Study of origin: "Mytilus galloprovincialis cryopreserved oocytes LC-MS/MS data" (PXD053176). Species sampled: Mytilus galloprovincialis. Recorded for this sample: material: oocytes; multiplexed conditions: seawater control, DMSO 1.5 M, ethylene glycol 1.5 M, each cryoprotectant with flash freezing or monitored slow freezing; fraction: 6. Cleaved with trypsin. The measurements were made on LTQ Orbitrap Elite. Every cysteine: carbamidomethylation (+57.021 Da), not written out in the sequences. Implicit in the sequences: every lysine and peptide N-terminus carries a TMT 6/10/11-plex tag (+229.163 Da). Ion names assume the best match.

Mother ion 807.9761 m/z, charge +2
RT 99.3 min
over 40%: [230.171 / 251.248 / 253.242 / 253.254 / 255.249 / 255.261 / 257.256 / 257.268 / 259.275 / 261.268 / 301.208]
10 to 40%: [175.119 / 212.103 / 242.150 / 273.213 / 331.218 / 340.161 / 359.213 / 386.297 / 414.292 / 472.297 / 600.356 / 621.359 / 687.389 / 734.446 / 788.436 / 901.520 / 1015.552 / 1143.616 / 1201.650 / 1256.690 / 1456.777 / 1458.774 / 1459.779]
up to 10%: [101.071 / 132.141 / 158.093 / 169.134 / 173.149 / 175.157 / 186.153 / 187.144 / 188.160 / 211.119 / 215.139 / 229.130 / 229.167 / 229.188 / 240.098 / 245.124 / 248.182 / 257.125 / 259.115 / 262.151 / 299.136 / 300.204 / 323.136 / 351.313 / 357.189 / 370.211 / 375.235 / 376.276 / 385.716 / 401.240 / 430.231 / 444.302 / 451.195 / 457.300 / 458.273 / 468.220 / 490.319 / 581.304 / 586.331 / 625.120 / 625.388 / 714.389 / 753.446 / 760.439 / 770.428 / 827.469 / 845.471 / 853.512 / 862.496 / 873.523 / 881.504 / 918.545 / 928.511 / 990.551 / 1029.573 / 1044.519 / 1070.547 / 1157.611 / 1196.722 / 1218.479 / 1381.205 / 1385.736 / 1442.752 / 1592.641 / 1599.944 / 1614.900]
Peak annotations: 101.071 = immonium Q; 230.171 = cleaved tag; 273.213 = a1; 301.208 = b1; 376.276 = y1; 386.297 = a2; 414.292 = b2; 490.319 = y2; 621.359 = y3; 625.388 = b4; 734.446 = y4; 753.446 = b5; 845.471 = y5-NH3; 853.512 = a6; 862.496 = y5; 881.504 = b6; 1201.650 = y8
Candidate peptides:
1) AIPNQQIMNK: 99%
PTMs: only the fixed ones
Elemental formula: C65[13C]8H125N17[15N]2O19S
Precursor mass error: +2.9 ppm
Intensity explained: 24%
From protein: Putative transcription factor (MGAL_10B005941, A0A8B6G567)
Protein positions: 114-123
Organism: Mytilus galloprovincialis
Order not shown by the fragments: P3-N4